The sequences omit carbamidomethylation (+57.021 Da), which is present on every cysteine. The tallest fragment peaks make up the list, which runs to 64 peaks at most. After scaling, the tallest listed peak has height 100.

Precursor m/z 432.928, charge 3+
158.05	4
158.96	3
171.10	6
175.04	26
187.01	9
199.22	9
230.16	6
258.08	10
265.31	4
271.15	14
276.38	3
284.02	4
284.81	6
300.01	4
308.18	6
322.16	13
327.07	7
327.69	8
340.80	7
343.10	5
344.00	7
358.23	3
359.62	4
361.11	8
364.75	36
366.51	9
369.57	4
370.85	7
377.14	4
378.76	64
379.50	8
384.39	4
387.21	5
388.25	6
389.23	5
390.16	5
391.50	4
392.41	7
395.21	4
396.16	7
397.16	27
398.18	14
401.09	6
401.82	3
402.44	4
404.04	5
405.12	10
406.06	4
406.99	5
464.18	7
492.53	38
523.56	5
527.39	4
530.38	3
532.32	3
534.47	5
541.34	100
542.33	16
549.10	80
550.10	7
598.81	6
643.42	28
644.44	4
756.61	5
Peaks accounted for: 541.34 (y5), 271.15 (y5 2+), 492.53 (y9 2+), 549.10 (y10 2+), 530.38 (b5), 643.42 (b6), 322.16 (b6 2+), 378.76 (b7 2+), 542.33 (y5 M+1), 644.44 (b6 M+1)
Top candidate: KALGCIIPSLPK (very high)
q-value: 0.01
Protein match: Alpha-2-macroglobulin like 1 (A2ML1, A0A8V0ZQ48)
Location: 694-705
Residues whose order the peaks leave open: K1-A2, G4-C5, P8-K12

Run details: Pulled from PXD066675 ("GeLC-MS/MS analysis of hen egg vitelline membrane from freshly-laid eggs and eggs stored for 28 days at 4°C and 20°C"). The analysed material came from Gallus gallus. Experimental condition: strain: Lohmann Tradition laying hens; material: egg vitelline membrane; time: 28 days storage; treatment: storage at 4 °C. The protease used was trypsin. The instrument used was LTQ Orbitrap Velos. The fragment scans are low resolution (about ±0.5 m/z).